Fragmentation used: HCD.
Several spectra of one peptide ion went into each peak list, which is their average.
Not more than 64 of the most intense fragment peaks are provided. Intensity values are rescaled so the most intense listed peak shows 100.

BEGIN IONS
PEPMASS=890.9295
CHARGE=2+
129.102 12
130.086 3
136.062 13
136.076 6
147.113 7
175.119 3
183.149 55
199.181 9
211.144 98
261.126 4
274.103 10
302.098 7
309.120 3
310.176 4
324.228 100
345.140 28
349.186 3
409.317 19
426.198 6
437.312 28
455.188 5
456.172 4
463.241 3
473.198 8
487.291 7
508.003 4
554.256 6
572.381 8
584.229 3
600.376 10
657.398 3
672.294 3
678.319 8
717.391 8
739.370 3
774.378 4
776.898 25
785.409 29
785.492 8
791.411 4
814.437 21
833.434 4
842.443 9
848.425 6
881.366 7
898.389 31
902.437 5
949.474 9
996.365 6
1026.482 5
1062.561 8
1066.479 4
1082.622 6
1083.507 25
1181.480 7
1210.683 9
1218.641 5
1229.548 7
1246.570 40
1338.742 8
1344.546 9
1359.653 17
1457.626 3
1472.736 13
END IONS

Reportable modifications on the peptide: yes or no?
Yes - phosphorylation on S14.

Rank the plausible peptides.
PLLIYGKPEAQQAS[Phospho]GE (0.99)

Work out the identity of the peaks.
- 996.365: y9
- 1181.480: y11
- 1344.546: y12
- 1457.626: y13
- 211.144: b2
- 324.228: b3
- 437.312: b4
- 600.376: b5
- 657.398: b6
- 785.492: b7
- 1082.622: b10
- 1210.683: b11
- 1338.742: b12
- 274.103: y3-H3PO4
- 345.140: y4-H3PO4
- 473.198: y5-H3PO4
- 672.294: y7-H3PO4
- 898.389: y9-H3PO4
- 1026.482: y10-H3PO4
- 1083.507: y11-H3PO4
- 1246.570: y12-H3PO4
- 1359.653: y13-H3PO4
- 1472.736: y14-H3PO4
- 183.149: a2
- 409.317: a4
- 572.381: a5
- 349.186: YGK internal
- 426.198: PEAQ internal
- 554.256: PEAQQ internal
- 136.076: Y immonium